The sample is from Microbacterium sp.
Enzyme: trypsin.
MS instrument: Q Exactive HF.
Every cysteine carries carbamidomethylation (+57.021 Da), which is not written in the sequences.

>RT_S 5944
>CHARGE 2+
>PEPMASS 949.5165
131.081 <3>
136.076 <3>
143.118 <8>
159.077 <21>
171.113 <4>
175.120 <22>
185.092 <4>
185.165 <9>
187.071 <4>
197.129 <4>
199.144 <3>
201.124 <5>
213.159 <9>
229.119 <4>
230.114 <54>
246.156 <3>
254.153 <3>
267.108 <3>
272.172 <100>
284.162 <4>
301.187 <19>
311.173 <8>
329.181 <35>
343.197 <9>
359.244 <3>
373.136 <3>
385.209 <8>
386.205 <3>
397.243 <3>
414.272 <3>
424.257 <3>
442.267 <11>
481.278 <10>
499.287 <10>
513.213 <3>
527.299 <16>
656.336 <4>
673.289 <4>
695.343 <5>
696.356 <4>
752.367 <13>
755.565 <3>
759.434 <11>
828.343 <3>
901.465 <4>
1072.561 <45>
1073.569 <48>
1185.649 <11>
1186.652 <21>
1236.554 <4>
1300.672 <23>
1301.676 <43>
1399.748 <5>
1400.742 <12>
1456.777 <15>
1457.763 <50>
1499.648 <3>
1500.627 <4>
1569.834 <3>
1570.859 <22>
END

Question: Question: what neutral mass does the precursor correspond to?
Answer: It is 1897.018 Da, since (m/z − 1.00728) × 2 gives that value.

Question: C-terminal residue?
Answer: R, arginine.

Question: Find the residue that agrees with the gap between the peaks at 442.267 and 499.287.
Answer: The peaks are 57.020 apart, matching glycine (G) with residue mass 57.021.

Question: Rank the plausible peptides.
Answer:
  SAAVLGVDLPTDSLAEIAR | 99%

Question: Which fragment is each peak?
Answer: 175.120 -> y(1), 246.156 -> y(2), 359.244 -> y(3), 759.434 -> y(7), 1072.561 -> y(10), 1185.649 -> y(11), 1300.672 -> y(12), 1399.748 -> y(13), 1456.777 -> y(14), 1569.834 -> y(15), 159.077 -> b(2), 230.114 -> b(3), 329.181 -> b(4), 442.267 -> b(5), 499.287 -> b(6), 311.173 -> b(4)-H2O, 424.257 -> b(5)-H2O, 481.278 -> b(6)-H2O, 131.081 -> a(2), 301.187 -> a(4), 414.272 -> a(5), 385.209 -> int(LGVD), 1073.569 -> y(10) iso1